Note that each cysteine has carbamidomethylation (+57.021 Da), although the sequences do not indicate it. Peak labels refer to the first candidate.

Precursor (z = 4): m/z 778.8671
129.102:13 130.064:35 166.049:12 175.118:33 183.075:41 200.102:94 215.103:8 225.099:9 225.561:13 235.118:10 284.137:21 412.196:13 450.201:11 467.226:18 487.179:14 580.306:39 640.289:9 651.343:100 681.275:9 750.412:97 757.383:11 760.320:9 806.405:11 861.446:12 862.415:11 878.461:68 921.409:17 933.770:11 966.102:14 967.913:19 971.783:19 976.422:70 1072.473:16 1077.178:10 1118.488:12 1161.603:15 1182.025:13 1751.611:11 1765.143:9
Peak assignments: y1 = 175.118, b2-NH3 = 183.075, b2 = 200.102, int(HS) = 225.099, int(PH) = 235.118, int(PW) = 284.137, int(QPW) = 412.196, y3-NH3 = 450.201, y3 = 467.226, b5 = 487.179, y4 = 580.306, y5 = 651.343, y6 = 750.412, y12++ = 757.383, y7-NH3 = 861.446, b18-NH3++ = 967.913, y25+++ = 971.783, b18++ = 976.422, y9 = 1161.603, b21++ = 1182.025
Possible sequences:
1. AQDGDKLLEGDECAPHSQPWQVALYER, 0.90
Chemical formula: C134H202N38O46S | Theoretical neutral mass: 3111.4356 Da | Precursor mass error: +1.2 ppm | Share of listed intensity explained: 69% | Cleavages seen: 9 of 26 | Protein match: Kallikrein-15 (KLK15, Q9H2R5) | Protein positions: 16-42 | Observed mass: 3111.439 Da | Order taken from the database: A1-Q2, D3-D5, K6-P15, H16-Q18, P19-Q21, Y25-E26

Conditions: Derived from Homo sapiens. Frag. method: HCD.